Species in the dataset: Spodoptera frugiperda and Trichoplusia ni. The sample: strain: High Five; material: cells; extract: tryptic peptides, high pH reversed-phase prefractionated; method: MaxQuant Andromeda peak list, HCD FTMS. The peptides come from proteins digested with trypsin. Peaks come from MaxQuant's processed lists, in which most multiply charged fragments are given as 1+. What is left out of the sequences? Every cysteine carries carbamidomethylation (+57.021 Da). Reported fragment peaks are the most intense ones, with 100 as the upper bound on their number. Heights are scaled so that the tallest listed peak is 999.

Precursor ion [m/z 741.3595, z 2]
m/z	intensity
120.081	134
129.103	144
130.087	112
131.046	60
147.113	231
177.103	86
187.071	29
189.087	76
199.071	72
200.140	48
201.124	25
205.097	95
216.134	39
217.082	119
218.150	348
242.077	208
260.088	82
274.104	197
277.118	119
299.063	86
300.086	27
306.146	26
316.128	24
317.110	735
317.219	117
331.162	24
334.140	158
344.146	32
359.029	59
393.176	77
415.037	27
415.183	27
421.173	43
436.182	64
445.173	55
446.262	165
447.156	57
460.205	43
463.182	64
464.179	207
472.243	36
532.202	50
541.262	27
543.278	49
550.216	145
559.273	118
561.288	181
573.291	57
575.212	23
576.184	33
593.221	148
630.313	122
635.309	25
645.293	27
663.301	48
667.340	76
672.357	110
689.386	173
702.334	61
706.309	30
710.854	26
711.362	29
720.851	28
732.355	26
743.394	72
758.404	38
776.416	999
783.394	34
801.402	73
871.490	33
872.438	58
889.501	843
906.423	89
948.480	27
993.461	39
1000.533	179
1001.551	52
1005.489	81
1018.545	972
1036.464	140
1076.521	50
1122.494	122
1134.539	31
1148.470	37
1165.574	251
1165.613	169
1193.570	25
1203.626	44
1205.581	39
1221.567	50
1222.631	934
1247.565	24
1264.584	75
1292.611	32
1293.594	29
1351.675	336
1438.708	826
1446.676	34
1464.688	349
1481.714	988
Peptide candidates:
1. [Carbamyl]-SEGFEISKDEVAK - good
Modifications: carbamylation on the N-terminus; Monoisotopic mass: 1480.7046 Da; Precursor mass error: -0.1 ppm; Cleavages seen: 12 of 12; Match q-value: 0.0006; Stretches of unproven order: none
Fragment matches:
147.11  y1
218.15  y2
317.22  y3
446.26  y4
561.29  y5
689.39  y6
776.42  y7
889.50  y8
1018.55  y9
1165.61  y10
1222.63  y11
1351.68  y12
131.05  b1
260.09  b2
317.11  b3
464.18  b4
593.22  b5
706.31  b6
1036.46  b9
129.10  y1-18
130.09  y1-17
200.14  y2-18
201.12  y2-17
543.28  y5-18
672.36  y6-17
758.40  y7-18
871.49  y8-18
1000.53  y9-18
667.34  y12-18(2+)
242.08  b2-18
575.21  b5-18
1148.47  b10-17
436.18  a4
732.36  precursor-18(2+)
1481.71  precursor
177.10  int. GF-28
187.07  int. EG
205.10  int. GF
216.13  int. SK
277.12  int. FE
316.13  int. EGF-18
331.16  int. SKD
334.14  int. EGF
344.15  int. DEV
415.18  int. DEVA
460.21  int. SKDE
463.18  int. EGFE
472.24  int. KDEV
120.08  imm(F)